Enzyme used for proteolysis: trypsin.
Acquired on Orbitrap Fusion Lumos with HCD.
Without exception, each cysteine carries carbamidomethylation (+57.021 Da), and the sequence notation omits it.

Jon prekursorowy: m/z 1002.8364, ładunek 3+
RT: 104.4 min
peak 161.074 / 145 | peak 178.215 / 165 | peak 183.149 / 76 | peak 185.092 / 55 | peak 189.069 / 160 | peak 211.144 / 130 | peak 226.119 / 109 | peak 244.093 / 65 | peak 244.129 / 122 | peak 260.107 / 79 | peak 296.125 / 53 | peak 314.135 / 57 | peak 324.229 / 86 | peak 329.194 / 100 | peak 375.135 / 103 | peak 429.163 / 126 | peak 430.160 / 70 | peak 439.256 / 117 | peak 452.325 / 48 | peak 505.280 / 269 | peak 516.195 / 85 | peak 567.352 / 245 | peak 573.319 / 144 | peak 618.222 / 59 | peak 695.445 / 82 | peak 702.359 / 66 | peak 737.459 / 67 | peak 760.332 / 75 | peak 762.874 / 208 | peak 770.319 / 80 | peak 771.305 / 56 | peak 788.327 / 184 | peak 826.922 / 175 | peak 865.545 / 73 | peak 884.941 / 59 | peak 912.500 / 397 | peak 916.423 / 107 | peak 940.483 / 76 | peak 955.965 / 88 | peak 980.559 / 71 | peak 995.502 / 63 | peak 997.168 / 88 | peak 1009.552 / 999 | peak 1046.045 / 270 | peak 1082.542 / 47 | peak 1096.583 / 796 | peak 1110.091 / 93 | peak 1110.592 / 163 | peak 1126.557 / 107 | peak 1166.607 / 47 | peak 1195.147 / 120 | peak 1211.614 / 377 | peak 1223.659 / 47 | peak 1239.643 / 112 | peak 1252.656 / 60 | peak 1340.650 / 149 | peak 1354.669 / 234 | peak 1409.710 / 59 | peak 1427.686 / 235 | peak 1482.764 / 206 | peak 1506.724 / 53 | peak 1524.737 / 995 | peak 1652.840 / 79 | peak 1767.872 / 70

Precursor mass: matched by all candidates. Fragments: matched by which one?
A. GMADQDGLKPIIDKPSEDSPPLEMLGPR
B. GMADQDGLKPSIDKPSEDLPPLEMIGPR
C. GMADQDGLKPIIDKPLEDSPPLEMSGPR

Candidate A. b and y ions that find a matching peak: 31 for A, 17 for B and 22 for C.

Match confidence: confident
Assigned peaks: [(161.074, "a2"), (183.149, "int PI-28"), (185.092, "int PS"), (189.069, "b2"), (211.144, "int PI"), (244.093, "int DQ"), (244.129, "int DK"), (260.107, "b3"), (296.125, "int PSE-18"), (314.135, "int PSE"), (324.229, "int PII"), (329.194, "y3"), (375.135, "b4"), (429.163, "int PSED"), (430.160, "int ADQD"), (439.256, "int PIID"), (452.325, "int LKPI"), (505.280, "y9^2"), (516.195, "int PSEDS"), (567.352, "int PIIDK"), (573.319, "y5"), (618.222, "b6"), (702.359, "y6"), (760.332, "a8"), (762.874, "y14^2"), (770.319, "b8-18"), (771.305, "b8-17"), (788.327, "b8"), (826.922, "y15^2"), (912.500, "y8"), (916.423, "b9"), (955.965, "b18^2"), (997.168, "p-17^3"), (1009.552, "y9"), (1046.045, "y19^2"), (1096.583, "y10"), (1110.091, "y20^2"), (1110.592, "y20^2 iso1"), (1126.557, "b11"), (1195.147, "y22^2"), (1211.614, "y11"), (1239.643, "b12"), (1252.656, "y23^2"), (1340.650, "y12"), (1354.669, "b13"), (1409.710, "y26^2"), (1427.686, "y13"), (1482.764, "b14"), (1506.724, "y14-18"), (1524.737, "y14"), (1652.840, "y15"), (1767.872, "y16")]